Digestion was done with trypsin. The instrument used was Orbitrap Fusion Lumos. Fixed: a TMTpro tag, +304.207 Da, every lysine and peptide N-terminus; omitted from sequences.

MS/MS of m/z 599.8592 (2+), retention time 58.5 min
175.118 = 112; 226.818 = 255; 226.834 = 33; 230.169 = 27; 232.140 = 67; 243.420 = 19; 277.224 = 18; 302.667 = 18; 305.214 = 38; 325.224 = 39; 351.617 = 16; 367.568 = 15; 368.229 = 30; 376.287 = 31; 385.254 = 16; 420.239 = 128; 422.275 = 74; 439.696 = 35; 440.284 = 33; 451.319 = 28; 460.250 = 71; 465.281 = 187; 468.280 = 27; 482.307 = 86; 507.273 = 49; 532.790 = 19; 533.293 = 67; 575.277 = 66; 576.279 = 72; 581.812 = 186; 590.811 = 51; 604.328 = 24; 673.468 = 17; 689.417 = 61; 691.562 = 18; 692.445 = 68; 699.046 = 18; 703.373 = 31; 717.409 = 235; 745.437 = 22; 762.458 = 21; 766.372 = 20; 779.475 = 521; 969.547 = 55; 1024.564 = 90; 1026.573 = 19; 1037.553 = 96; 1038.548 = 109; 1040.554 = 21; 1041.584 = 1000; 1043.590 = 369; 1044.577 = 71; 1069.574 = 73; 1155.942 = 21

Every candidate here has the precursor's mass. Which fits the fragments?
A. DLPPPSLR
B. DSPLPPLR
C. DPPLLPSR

DSPLPPLR, labeled B. Match counts for b and y ions: 3 for A, 9 for B and 3 for C.

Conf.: very high
Annotated peaks: y1+ 175.118 | tag ion 305.214 | y3-NH3+ 368.229 | y3+ 385.254 | b1+ 420.239 | y4-NH3+ 465.281 | y4+ 482.307 | b2+ 507.273 | b3+ 604.328 | a4+ 689.417 | y6+ 692.445 | b4+ 717.409 | y7-NH3+ 762.458 | y7+ 779.475